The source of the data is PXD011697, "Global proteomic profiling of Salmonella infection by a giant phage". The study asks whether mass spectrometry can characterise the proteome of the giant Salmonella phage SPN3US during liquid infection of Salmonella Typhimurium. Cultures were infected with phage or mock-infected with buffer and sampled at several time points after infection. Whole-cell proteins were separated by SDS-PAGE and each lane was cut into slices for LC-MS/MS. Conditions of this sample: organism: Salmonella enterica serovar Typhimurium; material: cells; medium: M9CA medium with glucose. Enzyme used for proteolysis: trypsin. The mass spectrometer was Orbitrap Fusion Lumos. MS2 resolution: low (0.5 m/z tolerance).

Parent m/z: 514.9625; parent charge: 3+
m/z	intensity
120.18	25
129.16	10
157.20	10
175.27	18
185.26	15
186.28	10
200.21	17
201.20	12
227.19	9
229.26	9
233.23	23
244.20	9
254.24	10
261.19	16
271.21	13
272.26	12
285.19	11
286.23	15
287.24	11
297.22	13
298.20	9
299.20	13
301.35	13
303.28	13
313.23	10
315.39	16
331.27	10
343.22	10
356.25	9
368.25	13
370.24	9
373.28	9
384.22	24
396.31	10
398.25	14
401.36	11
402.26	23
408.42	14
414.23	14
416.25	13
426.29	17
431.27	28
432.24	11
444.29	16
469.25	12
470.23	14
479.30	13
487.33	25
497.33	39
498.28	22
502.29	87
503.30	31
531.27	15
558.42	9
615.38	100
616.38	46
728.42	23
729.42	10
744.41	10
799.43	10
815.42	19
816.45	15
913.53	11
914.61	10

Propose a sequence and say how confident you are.
LFAQAVNALLAQQR
Probability: 99%

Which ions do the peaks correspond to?
- 120.18: immonium F
- 175.27: y(1)
- 233.23: a(2)
- 261.19: b(2)
- 285.19: y(2)-H2O
- 303.28: y(2)
- 408.42: b(8)++
- 414.23: y(3)-NH3
- 431.27: y(3)
- 432.24: y(3) isotope
- 502.29: y(4)
- 503.30: y(4) isotope
- 531.27: b(5)
- 615.38: y(5)
- 616.38: y(5) isotope
- 728.42: y(6)
- 729.42: y(6) isotope
- 744.41: b(7)
- 799.43: y(7)
- 815.42: b(8)
- 913.53: y(8)

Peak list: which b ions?
b2, b5, b7 and b8.